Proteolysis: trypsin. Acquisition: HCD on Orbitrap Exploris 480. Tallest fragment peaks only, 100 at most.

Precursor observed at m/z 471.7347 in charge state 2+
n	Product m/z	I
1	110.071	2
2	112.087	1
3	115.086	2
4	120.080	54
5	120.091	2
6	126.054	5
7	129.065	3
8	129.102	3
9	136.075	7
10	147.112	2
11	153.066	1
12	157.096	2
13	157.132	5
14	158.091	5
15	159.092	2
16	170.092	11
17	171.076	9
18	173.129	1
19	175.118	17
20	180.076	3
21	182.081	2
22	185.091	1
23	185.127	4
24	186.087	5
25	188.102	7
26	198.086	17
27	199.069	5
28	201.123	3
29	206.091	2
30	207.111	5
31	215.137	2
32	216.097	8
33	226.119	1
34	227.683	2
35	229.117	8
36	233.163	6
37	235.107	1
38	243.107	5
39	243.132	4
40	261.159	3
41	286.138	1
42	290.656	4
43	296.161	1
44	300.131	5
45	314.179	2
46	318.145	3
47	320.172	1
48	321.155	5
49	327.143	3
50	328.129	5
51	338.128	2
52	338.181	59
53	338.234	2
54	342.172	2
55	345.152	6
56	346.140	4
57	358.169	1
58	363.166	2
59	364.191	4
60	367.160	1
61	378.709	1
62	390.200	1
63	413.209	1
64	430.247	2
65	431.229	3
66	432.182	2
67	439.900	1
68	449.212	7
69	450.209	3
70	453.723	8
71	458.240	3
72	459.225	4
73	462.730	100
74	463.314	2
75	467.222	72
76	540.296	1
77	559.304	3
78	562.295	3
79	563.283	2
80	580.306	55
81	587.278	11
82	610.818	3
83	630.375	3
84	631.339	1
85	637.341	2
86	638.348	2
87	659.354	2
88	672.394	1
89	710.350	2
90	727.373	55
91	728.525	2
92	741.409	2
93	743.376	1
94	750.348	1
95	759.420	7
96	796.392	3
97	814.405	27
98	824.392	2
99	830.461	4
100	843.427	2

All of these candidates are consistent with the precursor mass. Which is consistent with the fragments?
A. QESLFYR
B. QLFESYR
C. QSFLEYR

C - QSFLEYR.

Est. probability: 0.99
Fragment matches: R-NH3 immonium (112.087), F immonium (120.080), Y immonium (136.075), y1-NH3 (158.091), y1 (175.118), a2 (188.102), b2-H2O (198.086), b2-NH3 (199.069), internal-SF-CO (207.111), internal-LE-CO (215.137), b2 (216.097), internal-FL-CO (233.163), internal-SF (235.107), internal-LE (243.132), internal-FL (261.159), y4++ (290.656), y2-H2O (320.172), y2-NH3 (321.155), y2 (338.181), b3-H2O (345.152), b3-NH3 (346.140), b3 (363.166), y5++ (364.191), internal-FLE (390.200), y3-H2O (449.212), b4-H2O (458.240), b4-NH3 (459.225), precursor-H2O++ (462.730), y3 (467.222), y4-H2O (562.295), y4-NH3 (563.283), y4 (580.306), b5-H2O (587.278), y5-NH3 (710.350), y5 (727.373), b6-H2O (750.348), y6-H2O (796.392), y6 (814.405)